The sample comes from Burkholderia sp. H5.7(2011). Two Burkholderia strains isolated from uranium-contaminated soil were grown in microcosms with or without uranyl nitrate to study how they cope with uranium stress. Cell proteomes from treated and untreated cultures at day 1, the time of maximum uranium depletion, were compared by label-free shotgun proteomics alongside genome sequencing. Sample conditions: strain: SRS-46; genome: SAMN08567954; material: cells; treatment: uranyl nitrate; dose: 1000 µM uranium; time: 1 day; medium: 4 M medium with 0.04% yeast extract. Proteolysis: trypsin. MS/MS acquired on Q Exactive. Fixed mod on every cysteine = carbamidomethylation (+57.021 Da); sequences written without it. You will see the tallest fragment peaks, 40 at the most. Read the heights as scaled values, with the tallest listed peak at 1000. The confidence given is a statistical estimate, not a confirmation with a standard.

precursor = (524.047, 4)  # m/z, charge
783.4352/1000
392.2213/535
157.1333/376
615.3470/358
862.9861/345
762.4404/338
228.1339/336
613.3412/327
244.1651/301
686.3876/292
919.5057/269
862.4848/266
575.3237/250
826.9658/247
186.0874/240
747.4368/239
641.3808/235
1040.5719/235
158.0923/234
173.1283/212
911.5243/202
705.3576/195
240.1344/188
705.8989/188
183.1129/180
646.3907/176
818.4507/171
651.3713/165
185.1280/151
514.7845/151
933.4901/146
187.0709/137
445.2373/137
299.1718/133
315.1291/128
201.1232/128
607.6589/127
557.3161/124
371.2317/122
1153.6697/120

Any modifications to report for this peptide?
No modifications to list.

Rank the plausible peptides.
AALNAELEKIEKPAGISNPK, probability 99%

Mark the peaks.
244.17: y(2) | 445.24: y(4) | 615.35: y(6) | 686.39: y(7) | 783.44: y(8) | 392.22: y(8)++ | 911.52: y(9) | 1040.57: y(10) | 1153.67: y(11) | 641.38: y(12)++ | 705.90: y(13)++ | 762.44: y(14)++ | 826.97: y(15)++ | 862.48: y(16)++ | 575.32: y(16)+++ | 919.51: y(17)++ | 613.34: y(17)+++ | 299.17: y(6)-H2O++ | 818.45: y(15)-NH3++ | 157.13: AL-CO internal | 158.09: NA-CO internal | 173.13: IS-CO internal | 183.11: IS-H2O internal | 185.13: AL internal | 186.09: NA internal | 201.12: IS internal | 228.13: LN internal | 315.13: NAE internal | 371.23: LEK internal | 862.99: y(16)++ iso1